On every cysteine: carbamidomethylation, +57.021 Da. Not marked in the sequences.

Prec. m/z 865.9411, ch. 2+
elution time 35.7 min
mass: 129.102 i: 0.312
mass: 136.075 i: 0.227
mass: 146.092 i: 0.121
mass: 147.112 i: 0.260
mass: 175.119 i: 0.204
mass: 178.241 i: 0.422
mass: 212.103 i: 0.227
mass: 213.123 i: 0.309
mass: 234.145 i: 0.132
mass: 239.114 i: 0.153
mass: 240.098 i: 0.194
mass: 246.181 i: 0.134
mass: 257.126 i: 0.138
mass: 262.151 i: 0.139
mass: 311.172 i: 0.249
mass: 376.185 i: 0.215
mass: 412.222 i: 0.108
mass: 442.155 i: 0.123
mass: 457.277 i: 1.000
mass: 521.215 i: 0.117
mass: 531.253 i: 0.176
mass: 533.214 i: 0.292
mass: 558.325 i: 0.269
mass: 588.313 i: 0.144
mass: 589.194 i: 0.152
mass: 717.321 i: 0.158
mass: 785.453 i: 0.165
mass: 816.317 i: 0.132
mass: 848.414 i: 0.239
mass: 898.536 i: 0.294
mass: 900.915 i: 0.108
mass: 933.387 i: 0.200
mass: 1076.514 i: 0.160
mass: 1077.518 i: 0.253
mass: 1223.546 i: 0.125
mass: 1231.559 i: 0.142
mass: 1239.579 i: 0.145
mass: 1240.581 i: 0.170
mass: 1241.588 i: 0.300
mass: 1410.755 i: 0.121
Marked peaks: 129.102 -> y1-H2O, 147.112 -> y1, 239.114 -> b2-H2O, 240.098 -> b2-NH3, 246.181 -> y2, 257.126 -> b2, 311.172 -> internal-PNV, 412.222 -> internal-TPNV, 442.155 -> b4-NH3, 457.277 -> y4, 558.325 -> y5, 589.194 -> b5-NH3, 785.453 -> y7, 816.317 -> b7-NH3, 898.536 -> y8, 1410.755 -> y13-CH4SO
Candidate: QQSDM[Oxidation]QVINLTPNVK
Match confidence: 0.99
Modifications: oxidation on M5 | Chemical formula: C72H123N21O26S | Precursor mass error: +0.4 ppm | Intensity explained: 45%

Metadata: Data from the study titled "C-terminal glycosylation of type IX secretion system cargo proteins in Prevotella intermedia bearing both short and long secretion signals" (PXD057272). Sample organism: Prevotella intermedia ATCC 25611 = DSM 20706. Conditions of this sample: strain: ATCC 25611; medium: brain-heart infusion and tryptic soy broth with hemin, vitamin K and cysteine; time: 24 h growth. Protease: trypsin. Instrument: Orbitrap Fusion Lumos.